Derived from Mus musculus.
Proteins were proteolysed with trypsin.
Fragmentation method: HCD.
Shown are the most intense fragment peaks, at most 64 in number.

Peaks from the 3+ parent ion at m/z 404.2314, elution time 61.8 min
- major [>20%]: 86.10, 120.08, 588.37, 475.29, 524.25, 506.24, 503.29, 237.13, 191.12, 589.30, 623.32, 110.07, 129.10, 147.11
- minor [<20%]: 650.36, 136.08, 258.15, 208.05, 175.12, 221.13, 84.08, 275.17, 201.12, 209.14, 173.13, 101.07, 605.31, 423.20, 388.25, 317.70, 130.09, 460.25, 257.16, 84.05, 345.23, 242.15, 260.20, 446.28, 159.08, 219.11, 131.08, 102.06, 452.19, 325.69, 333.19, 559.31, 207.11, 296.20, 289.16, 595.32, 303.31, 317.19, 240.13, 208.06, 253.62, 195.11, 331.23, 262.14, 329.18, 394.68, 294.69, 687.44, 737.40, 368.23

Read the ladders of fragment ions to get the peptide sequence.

At charge 3+, a precursor m/z of 404.2314 gives a neutral mass of 1209.672 Da.

y series, C-terminal residue first, counted from water plus a proton (19.018):
y1 147.11: +128.09 = K
y2 275.17: +128.06 = Q
y3 388.25: +113.08 = L/I
y4 475.29: +87.04 = S
y5 588.37: +113.08 = L/I
y6 687.44: +99.07 = V
From the final y ion to the full peptide (MH+): 523.24 = a gap of unknown composition

From the N-terminus, the b series, with one proton (1.007) as its origin:
b2 237.13: +236.12 = perhaps H + V (order unknown)
b? 423.20: +186.07 = perhaps W, or A + D, or E + G (order unknown)
b? 524.25: +101.05 = T
b? 623.32: +99.07 = V

From these steps alone: <gap 236.12><gap 186.07>TVLSLQK. I and L are not distinguished.

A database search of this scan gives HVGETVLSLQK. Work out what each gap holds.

- HV: calculated 236.127, observed 236.12
- GE: calculated 186.064, observed 186.07
Peptide mass: 1209.672 Da (calculated).

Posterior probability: 99%
Ion assignments:
  84.05 E-H2O immonium
  84.08 K-NH3 immonium
  86.10 L/I immonium
  101.07 Q immonium
  102.06 E immonium
  110.07 H immonium
  129.10 y1-H2O
  130.09 y1-NH3
  147.11 y1
  173.13 int(TV-CO)
  201.12 int(TV)
  209.14 a2
  237.13 b2
  242.15 int(LQ)
  253.62 b5-H2O^2+
  257.16 y2-H2O
  258.15 y2-NH3
  275.17 y2
  294.69 y5^2+
  329.18 int(SLQ)
  388.25 y3
  423.20 b4
  475.29 y4
  506.24 b5-H2O
  524.25 b5
  588.37 y5
  595.32 a6
  605.31 b6-H2O
  623.32 b6
  687.44 y6